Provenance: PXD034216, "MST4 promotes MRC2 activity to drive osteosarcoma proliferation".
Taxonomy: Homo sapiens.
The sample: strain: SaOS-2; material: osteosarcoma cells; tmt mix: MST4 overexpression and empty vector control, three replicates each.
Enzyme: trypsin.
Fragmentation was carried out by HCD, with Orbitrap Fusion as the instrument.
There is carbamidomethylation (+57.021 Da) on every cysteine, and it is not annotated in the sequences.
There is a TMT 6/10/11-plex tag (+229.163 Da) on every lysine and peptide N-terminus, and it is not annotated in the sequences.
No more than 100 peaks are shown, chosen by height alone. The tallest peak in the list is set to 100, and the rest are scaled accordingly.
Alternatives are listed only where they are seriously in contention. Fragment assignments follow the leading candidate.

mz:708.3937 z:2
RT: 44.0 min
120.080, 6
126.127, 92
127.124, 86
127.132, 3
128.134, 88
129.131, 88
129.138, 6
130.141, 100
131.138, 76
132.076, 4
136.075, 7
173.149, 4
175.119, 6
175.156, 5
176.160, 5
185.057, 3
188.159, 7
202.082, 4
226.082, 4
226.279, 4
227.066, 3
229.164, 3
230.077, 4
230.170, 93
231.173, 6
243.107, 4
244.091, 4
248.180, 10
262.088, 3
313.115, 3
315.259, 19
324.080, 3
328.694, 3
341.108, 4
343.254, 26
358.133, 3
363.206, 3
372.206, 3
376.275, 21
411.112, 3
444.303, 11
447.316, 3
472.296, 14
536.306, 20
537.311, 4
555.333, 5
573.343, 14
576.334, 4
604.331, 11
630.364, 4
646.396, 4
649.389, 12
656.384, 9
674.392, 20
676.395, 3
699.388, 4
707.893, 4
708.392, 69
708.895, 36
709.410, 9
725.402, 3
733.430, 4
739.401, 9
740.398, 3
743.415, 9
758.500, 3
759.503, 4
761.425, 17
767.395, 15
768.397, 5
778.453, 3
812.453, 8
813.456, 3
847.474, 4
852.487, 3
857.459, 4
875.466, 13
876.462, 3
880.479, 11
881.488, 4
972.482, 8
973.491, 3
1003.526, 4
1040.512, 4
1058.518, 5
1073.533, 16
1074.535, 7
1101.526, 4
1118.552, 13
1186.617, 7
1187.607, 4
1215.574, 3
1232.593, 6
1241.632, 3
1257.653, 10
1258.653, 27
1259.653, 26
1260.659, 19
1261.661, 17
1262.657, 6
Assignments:
* 126.127 = tag reporter
* 127.124 = tag reporter
* 127.132 = tag reporter
* 128.134 = tag reporter
* 129.131 = tag reporter
* 129.138 = tag reporter
* 130.141 = tag reporter
* 131.138 = tag reporter
* 136.075 = immonium Y
* 230.170 = whole tag
* 231.173 = whole tag iso1
* 315.259 = a1
* 343.254 = b1
* 376.275 = y1
* 444.303 = b2
* 536.306 = y2
* 537.311 = y2 iso1
* 576.334 = a3
* 604.331 = b3
* 649.389 = y3
* 699.388 = prec-H2O++
* 708.392 = prec++
* 708.895 = prec++ iso1
* 739.401 = a4
* 767.395 = b4
* 768.397 = b4 iso1
* 812.453 = y4
* 813.456 = y4 iso1
* 852.487 = a5
* 880.479 = b5
* 881.488 = b5 iso1
* 972.482 = y5
* 973.491 = y5 iso1
* 1040.512 = b6
* 1073.533 = y6
* 1074.535 = y6 iso1
First choice: LTCYICK
Certainty: 45%
Alternative assignments: LTCYLCK [45%]; ITCYICK [10%]
Neutral mass: 1414.773 Da